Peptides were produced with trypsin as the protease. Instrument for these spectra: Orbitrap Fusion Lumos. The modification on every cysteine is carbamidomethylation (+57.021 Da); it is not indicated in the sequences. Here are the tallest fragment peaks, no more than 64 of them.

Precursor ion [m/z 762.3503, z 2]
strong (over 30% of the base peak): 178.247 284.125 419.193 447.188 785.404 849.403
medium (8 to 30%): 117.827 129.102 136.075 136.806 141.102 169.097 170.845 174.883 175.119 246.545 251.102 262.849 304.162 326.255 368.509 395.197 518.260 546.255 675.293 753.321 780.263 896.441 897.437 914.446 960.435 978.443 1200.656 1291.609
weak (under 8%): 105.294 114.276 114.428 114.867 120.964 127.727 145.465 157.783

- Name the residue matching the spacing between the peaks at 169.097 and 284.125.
  Subtraction gives 115.028, which matches the residue mass of aspartate (D) (115.027).

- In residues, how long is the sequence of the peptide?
  The peptide is 13 residues long.

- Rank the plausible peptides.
  PADYVEPEIDM[+15.9949]TK
Assignment confidence: 99%

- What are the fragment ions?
  y3 at 395.20; y7 at 849.40; y8 at 978.44; b2 at 169.10; b3 at 284.13; b4 at 447.19; b5 at 546.26; b6 at 675.29; y1-H2O at 129.10; y7-CH4SO at 785.40; y8-CH4SO at 914.45; y8-H2O at 960.44; y11-CH4SO at 1291.61; a2 at 141.10; a4 at 419.19; a5 at 518.26; Y immonium at 136.08

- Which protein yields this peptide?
  S9 family peptidase (D2S45_01205, A0A2D3M656), residues 278 to 290; the same sequence is also encoded elsewhere (other genes: 10).

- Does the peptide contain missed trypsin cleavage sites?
  Zero.